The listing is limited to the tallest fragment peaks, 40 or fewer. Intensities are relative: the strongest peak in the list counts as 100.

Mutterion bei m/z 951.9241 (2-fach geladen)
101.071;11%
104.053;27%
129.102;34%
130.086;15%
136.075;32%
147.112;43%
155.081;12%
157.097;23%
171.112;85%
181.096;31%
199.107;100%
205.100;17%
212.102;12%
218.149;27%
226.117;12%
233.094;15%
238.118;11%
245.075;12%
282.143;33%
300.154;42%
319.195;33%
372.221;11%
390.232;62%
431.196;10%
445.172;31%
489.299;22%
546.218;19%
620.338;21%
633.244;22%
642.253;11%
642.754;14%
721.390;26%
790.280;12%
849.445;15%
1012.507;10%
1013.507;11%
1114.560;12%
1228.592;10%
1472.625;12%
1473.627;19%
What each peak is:
147.112,y1 +K
218.149,y2 +A
319.195,y3 +T
390.232,y4 +A
489.299,y5 +V
620.338,y6 +M
721.390,y7 +T
849.445,y8 +Q
1012.507,y9 +Y
1228.592,y11 +DT
199.107,b2 +TP
300.154,b3 +T
431.196,b4 +M
546.218,b5 +D
790.280,b7 +ED
129.102,y1-H2O
130.086,y1-NH3
372.221,y4-H2O
181.096,b2-H2O
282.143,b3-H2O
171.112,a2
205.100,internal TM-CO
233.094,internal TM
245.075,internal DE
445.172,internal PTMD
101.071,imm(Q)
104.053,imm(M)
136.075,imm(Y)
1013.507,y9 13C
Candidate: TPTMDEDTYQTMVATAK
Probability correct: 99%
Modified residues: none
Elemental formula: C79H127N19O31S2
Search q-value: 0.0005
Order not fixed by the main ion series: T1-P2

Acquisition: The enzyme used for digestion was trypsin. Instrument used: Q Exactive. Fragmentation used: HCD.